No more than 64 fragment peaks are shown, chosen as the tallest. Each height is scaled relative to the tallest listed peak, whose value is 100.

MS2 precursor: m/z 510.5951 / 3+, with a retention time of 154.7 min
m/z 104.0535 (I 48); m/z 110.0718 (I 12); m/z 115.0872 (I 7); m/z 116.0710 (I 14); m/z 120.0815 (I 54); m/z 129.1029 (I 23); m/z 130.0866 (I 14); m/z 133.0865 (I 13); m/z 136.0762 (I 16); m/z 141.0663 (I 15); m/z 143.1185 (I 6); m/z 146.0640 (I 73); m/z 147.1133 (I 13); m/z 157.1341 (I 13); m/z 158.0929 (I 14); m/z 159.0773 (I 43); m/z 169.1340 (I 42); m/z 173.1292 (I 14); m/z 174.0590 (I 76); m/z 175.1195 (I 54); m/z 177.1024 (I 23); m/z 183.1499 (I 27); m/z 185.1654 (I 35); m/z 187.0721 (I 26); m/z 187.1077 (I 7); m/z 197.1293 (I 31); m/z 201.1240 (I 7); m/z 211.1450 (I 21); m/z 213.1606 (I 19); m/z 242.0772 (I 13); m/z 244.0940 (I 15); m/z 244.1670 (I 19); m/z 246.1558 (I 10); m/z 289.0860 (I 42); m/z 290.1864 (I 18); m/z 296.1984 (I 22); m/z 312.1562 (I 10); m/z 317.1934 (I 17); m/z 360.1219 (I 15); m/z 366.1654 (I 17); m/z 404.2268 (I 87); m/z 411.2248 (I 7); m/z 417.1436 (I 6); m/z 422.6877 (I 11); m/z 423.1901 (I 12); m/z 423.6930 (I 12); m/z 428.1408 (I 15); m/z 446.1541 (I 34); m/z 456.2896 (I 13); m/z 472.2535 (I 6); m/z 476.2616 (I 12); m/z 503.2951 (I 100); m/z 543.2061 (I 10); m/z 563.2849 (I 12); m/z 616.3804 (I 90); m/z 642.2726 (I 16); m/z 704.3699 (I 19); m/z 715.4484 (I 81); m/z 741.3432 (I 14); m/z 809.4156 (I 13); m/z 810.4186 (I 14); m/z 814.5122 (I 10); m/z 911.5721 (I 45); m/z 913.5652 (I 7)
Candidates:
- [Carbamyl]-MNAGSDPVVIVSAAR, 90%
Calculated mass: 1528.7668 Da | Mass error: -2.2 ppm | Bond coverage: 9 of 14 | From protein: Acetyl-CoA acetyltransferase, cytosolic (ACAT2, Q9BWD1) | Residues: 1-15 | Residues whose order the peaks leave open: M1-D6
Peak assignments: y5 (503.2951) | y6 (616.3804) | y4 (404.2268) | y7 (715.4484) | y1 (175.1195) | immonium M (104.0535) | y9 (911.5721) | PVV internal (296.1984) | y3 (317.1934) | y1-NH3 (158.0929) | y9++ (456.2896) | y8 (814.5122) | DPV internal (312.1562) | y2 (246.1558) | DPVV internal (411.2248)

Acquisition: Organism: Homo sapiens. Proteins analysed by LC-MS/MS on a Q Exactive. The peptides come from proteins digested with trypsin. Fragmentation used: HCD.